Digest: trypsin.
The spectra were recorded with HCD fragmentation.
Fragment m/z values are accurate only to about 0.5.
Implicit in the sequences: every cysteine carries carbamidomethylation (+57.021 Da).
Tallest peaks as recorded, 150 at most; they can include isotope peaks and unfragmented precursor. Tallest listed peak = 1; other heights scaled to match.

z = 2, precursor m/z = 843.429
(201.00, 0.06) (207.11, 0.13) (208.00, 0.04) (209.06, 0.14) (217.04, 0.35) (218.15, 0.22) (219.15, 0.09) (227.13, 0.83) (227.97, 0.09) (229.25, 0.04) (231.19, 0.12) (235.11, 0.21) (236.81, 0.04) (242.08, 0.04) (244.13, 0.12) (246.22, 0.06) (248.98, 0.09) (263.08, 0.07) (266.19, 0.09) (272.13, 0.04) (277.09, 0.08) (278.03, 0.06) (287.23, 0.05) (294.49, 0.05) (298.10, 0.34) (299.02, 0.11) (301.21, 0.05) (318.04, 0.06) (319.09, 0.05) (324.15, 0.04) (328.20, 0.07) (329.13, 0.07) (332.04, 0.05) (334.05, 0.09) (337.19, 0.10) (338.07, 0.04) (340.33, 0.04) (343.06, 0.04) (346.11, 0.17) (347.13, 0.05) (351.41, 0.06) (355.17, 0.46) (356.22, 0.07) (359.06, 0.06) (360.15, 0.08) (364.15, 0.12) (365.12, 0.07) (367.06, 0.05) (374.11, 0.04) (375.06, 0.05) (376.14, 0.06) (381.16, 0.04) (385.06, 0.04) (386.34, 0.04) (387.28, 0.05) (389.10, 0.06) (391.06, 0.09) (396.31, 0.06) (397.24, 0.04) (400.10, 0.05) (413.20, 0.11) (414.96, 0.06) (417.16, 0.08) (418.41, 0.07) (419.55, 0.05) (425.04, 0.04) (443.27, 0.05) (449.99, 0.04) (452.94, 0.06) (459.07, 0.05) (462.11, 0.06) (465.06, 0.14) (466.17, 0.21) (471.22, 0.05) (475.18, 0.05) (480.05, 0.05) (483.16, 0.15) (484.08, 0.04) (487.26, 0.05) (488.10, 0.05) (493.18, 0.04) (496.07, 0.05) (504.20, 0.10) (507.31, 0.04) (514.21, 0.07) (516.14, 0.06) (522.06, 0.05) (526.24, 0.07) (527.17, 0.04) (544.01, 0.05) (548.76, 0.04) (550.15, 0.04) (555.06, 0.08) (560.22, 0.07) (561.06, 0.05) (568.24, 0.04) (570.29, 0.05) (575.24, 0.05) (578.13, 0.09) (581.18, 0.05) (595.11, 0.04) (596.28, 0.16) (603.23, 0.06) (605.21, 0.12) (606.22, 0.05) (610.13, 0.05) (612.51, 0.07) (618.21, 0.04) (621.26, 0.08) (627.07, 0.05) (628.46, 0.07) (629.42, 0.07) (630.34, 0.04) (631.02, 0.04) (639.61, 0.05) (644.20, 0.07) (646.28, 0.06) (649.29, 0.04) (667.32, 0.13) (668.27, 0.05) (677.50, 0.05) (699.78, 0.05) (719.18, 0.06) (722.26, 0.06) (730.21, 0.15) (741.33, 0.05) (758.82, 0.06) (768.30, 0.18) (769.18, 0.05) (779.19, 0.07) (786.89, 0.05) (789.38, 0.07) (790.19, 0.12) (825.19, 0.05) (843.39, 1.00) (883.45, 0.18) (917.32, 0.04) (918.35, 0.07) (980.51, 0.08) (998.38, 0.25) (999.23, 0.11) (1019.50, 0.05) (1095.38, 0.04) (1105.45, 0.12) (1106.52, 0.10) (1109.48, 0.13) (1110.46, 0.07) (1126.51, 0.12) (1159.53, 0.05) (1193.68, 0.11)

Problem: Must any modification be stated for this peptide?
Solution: Negative.

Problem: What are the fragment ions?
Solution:
y(3) 355.17
y(4) 483.16
y(5) 596.28
y(6) 667.32
y(7) 768.30
y(8) 883.45
y(9) 998.38
y(10) 1126.51
y(11)^2+ 621.26
b(2) 227.13
b(3) 298.10
b(5) 560.22
b(8) 918.35
b(9) 1019.50
y(3)-H2O 337.19
y(4)-NH3 466.17
y(6)-H2O 649.29
y(10)-NH3 1109.48
b(2)-H2O 209.06
a(4) 417.16
y(3) 13C 356.22
y(4) 13C 484.08
y(6) 13C 668.27
y(7) 13C 769.18
y(9) 13C 999.23
y(10)-NH3 13C 1110.46

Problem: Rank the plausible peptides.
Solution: LIAFDQDDTALQHAK
Match confidence: near certain, 99%

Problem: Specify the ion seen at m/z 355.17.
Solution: Assignment for m/z 355.17: y(3), i.e. the last 3 residues (HAK), charge 1+.

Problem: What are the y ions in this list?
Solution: y3, y4, y5, y6, y7, y8, y9, y10 and y11.

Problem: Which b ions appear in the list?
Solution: b2, b3, b5, b8 and b9.

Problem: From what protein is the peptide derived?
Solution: Ribosomal RNA small subunit methyltransferase H (rsmH, Q07876), residues 48 to 62.